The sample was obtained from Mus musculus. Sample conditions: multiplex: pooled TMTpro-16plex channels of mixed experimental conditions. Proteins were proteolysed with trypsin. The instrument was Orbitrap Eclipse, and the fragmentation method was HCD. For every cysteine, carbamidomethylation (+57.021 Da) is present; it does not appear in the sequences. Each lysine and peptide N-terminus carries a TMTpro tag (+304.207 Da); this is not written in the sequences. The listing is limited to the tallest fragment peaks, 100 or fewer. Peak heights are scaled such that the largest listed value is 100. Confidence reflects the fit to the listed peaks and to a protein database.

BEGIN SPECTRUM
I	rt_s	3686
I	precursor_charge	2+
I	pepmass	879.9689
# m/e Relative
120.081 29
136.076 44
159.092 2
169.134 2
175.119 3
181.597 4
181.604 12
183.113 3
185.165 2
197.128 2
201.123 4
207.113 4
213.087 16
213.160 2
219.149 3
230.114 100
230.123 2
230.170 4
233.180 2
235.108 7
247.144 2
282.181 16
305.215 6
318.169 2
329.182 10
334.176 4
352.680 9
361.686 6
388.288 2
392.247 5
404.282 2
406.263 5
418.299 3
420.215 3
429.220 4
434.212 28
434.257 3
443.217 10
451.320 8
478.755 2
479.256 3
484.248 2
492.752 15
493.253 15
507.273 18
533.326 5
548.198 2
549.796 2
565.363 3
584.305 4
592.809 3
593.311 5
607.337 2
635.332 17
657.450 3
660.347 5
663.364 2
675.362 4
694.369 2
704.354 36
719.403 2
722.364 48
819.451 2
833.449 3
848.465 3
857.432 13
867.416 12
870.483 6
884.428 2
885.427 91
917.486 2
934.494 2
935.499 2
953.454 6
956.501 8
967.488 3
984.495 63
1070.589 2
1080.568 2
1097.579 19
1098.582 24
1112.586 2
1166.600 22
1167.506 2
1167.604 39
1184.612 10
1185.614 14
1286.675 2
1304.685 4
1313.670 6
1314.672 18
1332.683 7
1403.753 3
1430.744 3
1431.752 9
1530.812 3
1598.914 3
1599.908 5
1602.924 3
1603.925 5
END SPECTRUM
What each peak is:
120.08  imm. F
136.08  imm. Y
169.13  int(VP-CO)
183.11  int(IS-H2O)
185.17  int(VI-CO)
197.13  int(VP)
201.12  int(IS)
207.11  int(SF-CO)
213.09  y2-NH3
213.16  int(VI)
219.15  int(FV-CO)
230.11  y2
235.11  int(SF)
247.14  int(FV)
305.22  intact tag
329.18  y3
334.18  int(SFV)
392.25  b1
507.27  b2
607.34  a3
635.33  b3
694.37  a4
704.35  b4-H2O
722.36  b4
857.43  a5
867.42  b5-H2O
885.43  b5
956.50  a6
984.50  b6
1097.58  b7
1098.58  b7 isotope
1166.60  b8-H2O
1184.61  b8
1185.61  b8 isotope
1313.67  b9-H2O
1430.74  b10
Proposed peptide: SDQSYVISFVVPN
Confidence in the match: firm, 99%
Calculated monoisotopic mass: 1757.9161 Da | Mass error: +4.1 ppm | Explained intensity: 65% | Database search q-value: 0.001 | Observed mass: 1757.923 Da | Residues whose order the peaks leave open: F9-V10, P12-N13